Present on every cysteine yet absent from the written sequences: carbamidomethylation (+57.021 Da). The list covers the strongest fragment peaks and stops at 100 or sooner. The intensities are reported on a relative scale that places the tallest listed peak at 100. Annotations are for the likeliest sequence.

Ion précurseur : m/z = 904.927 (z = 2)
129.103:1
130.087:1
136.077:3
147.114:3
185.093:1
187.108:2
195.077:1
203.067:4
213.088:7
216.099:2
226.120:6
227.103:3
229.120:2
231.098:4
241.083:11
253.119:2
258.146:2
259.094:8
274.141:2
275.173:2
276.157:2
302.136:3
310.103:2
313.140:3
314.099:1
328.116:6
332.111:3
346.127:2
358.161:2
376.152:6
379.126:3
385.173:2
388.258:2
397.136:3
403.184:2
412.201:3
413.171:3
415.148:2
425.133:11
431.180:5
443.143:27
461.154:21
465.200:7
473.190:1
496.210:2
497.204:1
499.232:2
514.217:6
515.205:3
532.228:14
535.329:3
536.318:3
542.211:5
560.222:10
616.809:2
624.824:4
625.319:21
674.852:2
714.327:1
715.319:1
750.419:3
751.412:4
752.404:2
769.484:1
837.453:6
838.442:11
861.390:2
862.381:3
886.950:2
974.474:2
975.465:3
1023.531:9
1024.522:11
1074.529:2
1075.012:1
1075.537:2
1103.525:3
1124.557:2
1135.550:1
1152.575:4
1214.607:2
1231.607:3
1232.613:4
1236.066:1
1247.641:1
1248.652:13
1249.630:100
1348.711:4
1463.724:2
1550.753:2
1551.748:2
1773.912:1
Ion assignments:
- 129.103: y(1)-18
- 130.087: y(1)-17
- 147.114: y(1)
- 203.067: int. SD
- 216.099: int. SQ
- 227.103: int. PQ(+0.98)
- 231.098: a(2)
- 241.083: b(2)-18
- 258.146: y(2)-17
- 259.094: b(2)
- 275.173: y(2)
- 302.136: int. SDV
- 314.099: int. ESD-18
- 328.116: b(3)-18
- 332.111: int. ESD
- 346.127: b(3)
- 388.258: y(3)
- 431.180: int. ESDV
- 443.143: b(4)-18
- 461.154: b(4)
- 532.228: a(5)
- 535.329: y(4)
- 542.211: b(5)-18
- 560.222: b(5)
- 616.809: y(10)-17^2
- 625.319: y(10)^2
- 674.852: y(11)^2
- 750.419: y(6)
- 837.453: y(7)
- 1023.531: y(8)
- 1135.550: y(9)-17
- 1152.575: y(9)
- 1231.607: y(10)-18
- 1232.613: y(10)-17
- 1249.630: y(10)
- 1463.724: y(12)
- 1550.753: y(13)
- 1551.748: y(13) 13C
Possible sequences:
1. EESDVPQ(+0.98)WSSQFLQK - 0.60
2. EESDVPQWSSQ(+0.98)FLQK - 0.40
The site of the modification is ambiguous.

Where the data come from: Sample: Homo sapiens. enzyme=trypsin. Fragmentation | HCD.